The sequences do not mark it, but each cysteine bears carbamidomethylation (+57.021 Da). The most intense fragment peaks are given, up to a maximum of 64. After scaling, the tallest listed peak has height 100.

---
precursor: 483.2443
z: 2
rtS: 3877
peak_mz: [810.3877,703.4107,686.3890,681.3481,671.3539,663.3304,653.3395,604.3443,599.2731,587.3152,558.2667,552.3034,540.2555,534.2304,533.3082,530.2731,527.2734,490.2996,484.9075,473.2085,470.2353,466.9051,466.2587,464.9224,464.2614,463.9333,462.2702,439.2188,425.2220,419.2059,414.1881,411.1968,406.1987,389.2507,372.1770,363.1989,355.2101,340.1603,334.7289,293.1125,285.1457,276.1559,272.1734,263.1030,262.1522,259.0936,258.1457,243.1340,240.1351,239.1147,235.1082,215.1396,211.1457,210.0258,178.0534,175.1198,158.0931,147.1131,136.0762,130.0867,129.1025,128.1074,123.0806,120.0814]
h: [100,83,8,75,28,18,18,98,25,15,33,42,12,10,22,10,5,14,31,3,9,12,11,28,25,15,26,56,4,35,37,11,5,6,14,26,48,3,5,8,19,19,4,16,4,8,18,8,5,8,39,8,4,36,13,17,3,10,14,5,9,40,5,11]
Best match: (+42.01)-IEELYEK, 0.90
Formula: C44H68N8O16; Share of listed intensity explained: 36%; Bonds covered: 6 of 6; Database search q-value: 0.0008; Measured neutral mass: 964.474 Da
Identified fragments: y6 at 810.3877, y5 at 681.3481, y3 at 439.2188, y4 at 552.3034, a1 at 128.1074, b3 at 414.1881, y2 at 276.1559, b2 at 285.1457, y5-H2O at 663.3304, y2-H2O at 258.1457, Y immonium at 136.0762, int(EEL) at 372.1770, y1 at 147.1131, y1-H2O at 129.1025, int(ELY) at 406.1987, y1-NH3 at 130.0867, b4 at 527.2734

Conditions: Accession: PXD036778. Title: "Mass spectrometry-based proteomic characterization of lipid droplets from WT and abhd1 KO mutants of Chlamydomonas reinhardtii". Taxon: Chlamydomonas reinhardtii. Digestion enzyme: trypsin. Instrument used: Q Exactive HF.